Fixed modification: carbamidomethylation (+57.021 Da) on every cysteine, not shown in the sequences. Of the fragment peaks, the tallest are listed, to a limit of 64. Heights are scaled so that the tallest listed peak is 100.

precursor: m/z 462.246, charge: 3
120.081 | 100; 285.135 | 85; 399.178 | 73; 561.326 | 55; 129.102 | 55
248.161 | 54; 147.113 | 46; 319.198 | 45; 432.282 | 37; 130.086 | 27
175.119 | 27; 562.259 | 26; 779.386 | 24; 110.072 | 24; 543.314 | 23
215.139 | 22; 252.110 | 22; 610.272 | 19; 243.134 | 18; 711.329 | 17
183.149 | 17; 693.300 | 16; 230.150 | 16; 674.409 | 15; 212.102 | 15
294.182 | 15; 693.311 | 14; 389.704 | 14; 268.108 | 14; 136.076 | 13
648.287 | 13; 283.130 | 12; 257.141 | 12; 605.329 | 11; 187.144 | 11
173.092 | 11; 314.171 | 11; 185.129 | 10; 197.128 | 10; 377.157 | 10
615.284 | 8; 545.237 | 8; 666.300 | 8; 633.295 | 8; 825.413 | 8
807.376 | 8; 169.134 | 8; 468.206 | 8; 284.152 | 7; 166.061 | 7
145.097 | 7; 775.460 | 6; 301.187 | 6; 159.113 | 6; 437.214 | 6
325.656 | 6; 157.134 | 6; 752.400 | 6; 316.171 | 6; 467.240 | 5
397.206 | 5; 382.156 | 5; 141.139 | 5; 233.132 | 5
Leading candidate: FHNPNTLELATK (99%)
Modified residues: none; Bond coverage: 9 of 11; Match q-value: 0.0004; Taxon: Spodoptera frugiperda
Peak annotations: immonium H 110.072, immonium F 120.081, y1-18 129.102, y1-17 130.086, int. AT-28 145.097, y1 147.113, int. LA-28 157.134, int. AT 173.092, int. LA 185.129, int. TL-28 187.144, int. TL-18 197.128, int. NP 212.102, int. TL 215.139, y2-18 230.150, int. LE 243.134, y2 248.161, int. HN 252.110, a2 257.141, b2 285.135, y3-18 301.187, int. ELA 314.171, y3 319.198, b3 399.178, y4 432.282, y5-18 543.314, y5 561.326, b5 610.272, y6 674.409, b6-18 693.311, b6 711.329, y7 775.460, b7-17 807.376

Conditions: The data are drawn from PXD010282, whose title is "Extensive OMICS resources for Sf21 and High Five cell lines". Organisms in this study: Spodoptera frugiperda and Trichoplusia ni. Experimental condition: strain: Sf21; material: cells; extract: tryptic peptides, high pH reversed-phase prefractionated; method: MaxQuant Andromeda peak list, HCD FTMS. Enzyme used for proteolysis: trypsin. The peak lists were processed by MaxQuant, which moves fragments of known charge to their 1+ m/z.